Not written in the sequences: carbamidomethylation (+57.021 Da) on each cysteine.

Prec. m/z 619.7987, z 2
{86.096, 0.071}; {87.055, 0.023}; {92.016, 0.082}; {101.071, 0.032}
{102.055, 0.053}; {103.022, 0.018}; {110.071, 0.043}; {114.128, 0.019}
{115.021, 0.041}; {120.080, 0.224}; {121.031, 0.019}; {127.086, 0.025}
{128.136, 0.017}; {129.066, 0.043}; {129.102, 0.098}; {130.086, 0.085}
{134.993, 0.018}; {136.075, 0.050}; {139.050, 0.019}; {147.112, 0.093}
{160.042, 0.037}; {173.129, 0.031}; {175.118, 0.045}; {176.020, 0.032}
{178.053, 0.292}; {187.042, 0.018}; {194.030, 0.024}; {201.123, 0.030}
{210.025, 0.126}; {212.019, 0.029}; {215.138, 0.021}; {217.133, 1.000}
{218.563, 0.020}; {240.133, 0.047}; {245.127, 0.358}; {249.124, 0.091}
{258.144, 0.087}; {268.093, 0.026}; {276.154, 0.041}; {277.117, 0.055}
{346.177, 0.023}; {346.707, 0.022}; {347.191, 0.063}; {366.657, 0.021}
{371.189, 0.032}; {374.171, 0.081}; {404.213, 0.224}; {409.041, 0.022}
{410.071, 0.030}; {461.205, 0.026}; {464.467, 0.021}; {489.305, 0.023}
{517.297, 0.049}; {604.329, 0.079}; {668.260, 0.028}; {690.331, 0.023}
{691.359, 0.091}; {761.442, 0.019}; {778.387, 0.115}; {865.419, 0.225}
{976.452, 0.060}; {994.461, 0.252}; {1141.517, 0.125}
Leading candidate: PFESSSSLGAEK
Reliability: secure, 99%
Mods: none
Calculated monoisotopic mass: 1237.5826 Da
Mass error: +0.2 ppm
Cleavages seen: 11 of 11
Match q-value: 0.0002
Source protein: Pericentriolar material 1 protein (Pcm1, Q9R0L6)
Location: 1179-1190
Taxon: Mus musculus
Marked peaks: imm. L/I (86.10); internal GA-CO (101.07); imm. E (102.06); imm. F (120.08); internal GA (129.07); y(1)-H2O (129.10); y(1)-NH3 (130.09); y(1) (147.11); internal SL-CO (173.13); internal SL (201.12); a(2) (217.13); b(2) (245.13); internal FE-CO (249.12); y(2)-H2O (258.14); y(2) (276.15); internal FE (277.12); a(3) (346.18); y(3) (347.19); internal LGAE (371.19); b(3) (374.17); y(4) (404.21); b(4) (461.21); y(5) (517.30); y(6) (604.33); y(7) (691.36); y(8) (778.39); y(9) (865.42); y(10)-H2O (976.45); y(10) (994.46); y(11) (1141.52)

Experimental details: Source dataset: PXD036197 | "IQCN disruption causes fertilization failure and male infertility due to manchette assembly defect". Taxonomy: Mus musculus. Sample details: strain: C57BL/6J; material: testis; time: 8 weeks of age; extract: calmodulin immunoprecipitation eluate. Proteins were digested with trypsin. The instrument used was Q Exactive HF. Multiply charged fragments may be listed at their singly charged m/z, since the data were charge-deconvoluted.